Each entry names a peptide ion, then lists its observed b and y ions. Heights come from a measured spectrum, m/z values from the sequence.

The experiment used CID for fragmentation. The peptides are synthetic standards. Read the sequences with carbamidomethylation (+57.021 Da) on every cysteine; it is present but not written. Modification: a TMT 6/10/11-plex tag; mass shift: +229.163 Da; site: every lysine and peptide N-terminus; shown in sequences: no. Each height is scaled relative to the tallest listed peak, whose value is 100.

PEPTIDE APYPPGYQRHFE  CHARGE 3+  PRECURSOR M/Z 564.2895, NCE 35
mz=295.129 int=12 y2; mz=301.207 int=24 b1; mz=358.677 int=1 y5(2+); mz=398.260 int=16 b2; mz=432.188 int=4 y3; mz=440.209 int=5 y6(2+)
mz=468.720 int=2 y7(2+); mz=517.246 int=23 y8(2+); mz=588.289 int=6 y4; mz=630.340 int=16 b9(2+); mz=647.304 int=3 y10(2+); mz=658.376 int=4 b4
mz=695.831 int=5 y11(2+); mz=698.870 int=100 b10(2+); mz=716.347 int=9 y5; mz=755.429 int=1 b5; mz=772.404 int=5 b11(2+); mz=812.450 int=6 b6
mz=879.411 int=4 y6; mz=936.432 int=15 y7; mz=975.514 int=1 b7; mz=1033.485 int=35 y8; mz=1130.538 int=2 y9

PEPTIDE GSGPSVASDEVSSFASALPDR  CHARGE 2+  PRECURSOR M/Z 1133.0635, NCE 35
mz=374.224 int=10 b2; mz=387.199 int=14 y3; mz=431.245 int=14 b3; mz=500.283 int=11 y4; mz=528.298 int=3 b4; mz=571.320 int=7 y5
mz=575.299 int=1 y11(2+); mz=615.330 int=24 b5; mz=639.820 int=2 y12(2+); mz=658.352 int=16 y6; mz=697.333 int=3 y13(2+); mz=714.398 int=36 b6
mz=729.389 int=8 y7; mz=740.849 int=4 y14(2+); mz=776.368 int=2 y15(2+); mz=785.435 int=27 b7; mz=825.902 int=2 y16(2+); mz=869.418 int=2 y17(2+)
mz=872.468 int=14 b8; mz=876.457 int=11 y8; mz=917.945 int=13 y18(2+); mz=946.455 int=3 y19(2+); mz=963.489 int=15 y9; mz=987.494 int=100 b9
mz=989.971 int=1 y20(2+); mz=1050.521 int=35 y10; mz=1116.537 int=21 b10; mz=1149.590 int=29 y11; mz=1215.605 int=29 b11; mz=1278.632 int=97 y12
mz=1302.637 int=10 b12; mz=1389.670 int=6 b13; mz=1393.659 int=17 y13; mz=1480.691 int=35 y14; mz=1536.738 int=8 b14; mz=1551.729 int=63 y15
mz=1607.775 int=15 b15; mz=1650.797 int=10 y16; mz=1694.807 int=7 b16; mz=1737.829 int=4 y17; mz=1765.844 int=14 b17; mz=1834.882 int=16 y18
mz=1878.928 int=33 b18; mz=1891.903 int=11 y19; mz=1978.935 int=5 y20

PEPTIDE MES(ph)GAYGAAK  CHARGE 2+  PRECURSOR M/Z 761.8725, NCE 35
mz=361.211 int=14 b1; mz=369.721 int=5 y5(2+); mz=376.276 int=83 y1; mz=433.750 int=6 y7(2+); mz=447.313 int=21 y2; mz=490.253 int=45 b2
mz=517.250 int=12 y8(2+); mz=518.350 int=12 y3; mz=575.371 int=36 y4; mz=581.771 int=6 y9(2+); mz=657.252 int=9 b3; mz=714.273 int=50 b4
mz=738.435 int=69 y5; mz=785.310 int=31 b5; mz=809.472 int=8 y6; mz=866.493 int=100 y7; mz=948.374 int=22 b6; mz=1005.395 int=15 b7
mz=1033.492 int=13 y8; mz=1076.432 int=15 b8; mz=1147.469 int=34 b9; mz=1162.534 int=3 y9

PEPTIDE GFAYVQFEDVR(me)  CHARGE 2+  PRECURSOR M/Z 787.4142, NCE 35
mz=287.192 int=3 b1; mz=288.203 int=60 y2; mz=403.230 int=2 y3; mz=434.260 int=8 b2; mz=505.297 int=7 b3; mz=668.361 int=14 b4
mz=679.341 int=3 y5; mz=767.429 int=18 b5; mz=807.400 int=3 y6; mz=895.488 int=15 b6; mz=906.468 int=5 y7; mz=1042.556 int=6 b7
mz=1069.531 int=7 y8; mz=1140.568 int=6 y9; mz=1171.599 int=6 b8; mz=1286.625 int=99 b9; mz=1287.637 int=100 y10; mz=1385.694 int=7 b10